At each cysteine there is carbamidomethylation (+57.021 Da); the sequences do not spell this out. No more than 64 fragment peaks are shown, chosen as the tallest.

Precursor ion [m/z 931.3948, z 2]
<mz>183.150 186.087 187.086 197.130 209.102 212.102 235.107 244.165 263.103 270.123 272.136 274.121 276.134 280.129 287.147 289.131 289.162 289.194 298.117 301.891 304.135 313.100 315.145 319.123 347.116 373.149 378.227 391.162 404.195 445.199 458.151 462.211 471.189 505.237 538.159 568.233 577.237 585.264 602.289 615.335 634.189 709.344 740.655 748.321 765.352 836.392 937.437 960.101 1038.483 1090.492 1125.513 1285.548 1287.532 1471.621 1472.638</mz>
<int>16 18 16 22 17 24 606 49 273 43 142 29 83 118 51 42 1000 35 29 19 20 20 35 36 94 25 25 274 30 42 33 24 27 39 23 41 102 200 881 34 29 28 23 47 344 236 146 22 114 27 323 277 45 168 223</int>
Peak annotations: 289.162 [y2]; 505.237 [y4]; 602.289 [y5]; 765.352 [y6]; 836.392 [y7]; 937.437 [y8]; 1038.483 [y9]; 1125.513 [y10]; 1285.548 [y11]; 1471.621 [y12]; 263.103 [b2]; 391.162 [b3]; 577.237 [b4]; 272.136 [y2-NH3]; 585.264 [y5-NH3]; 748.321 [y6-NH3]; 373.149 [b3-H2O]; 235.107 [a2]; 276.134 [internal-FQ]; 315.145 [internal-QW]; 319.123 [internal-WC-CO]; 347.116 [internal-WC]; 462.211 [internal-FQW]
Call: DFQWCSTTAYPTDNR
Conf.: 0.99
Mods: only the fixed ones
Calculated mass: 1860.7737 Da
Matched intensity: 82%
Cleavages seen: 11 of 14
Taxon: Leishmania mexicana
Precursor neutral mass: 1860.775 Da
Order not fixed by the main ion series: D1-F2, T12-D13, N14-R15

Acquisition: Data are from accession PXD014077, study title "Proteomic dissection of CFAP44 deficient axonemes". The sample material stems from Leishmania mexicana MHOM/GT/2001/U1103. Sample details: strain: MHOM/GT/2001/U1103 Cas9 T7; material: flagellar skeletons (axonemes) of promastigotes; genotype: parental (Cas9 T7); extract: detergent- and salt-insoluble flagellar skeleton fraction. Cleaved with trypsin. Setup: Q Exactive, HCD.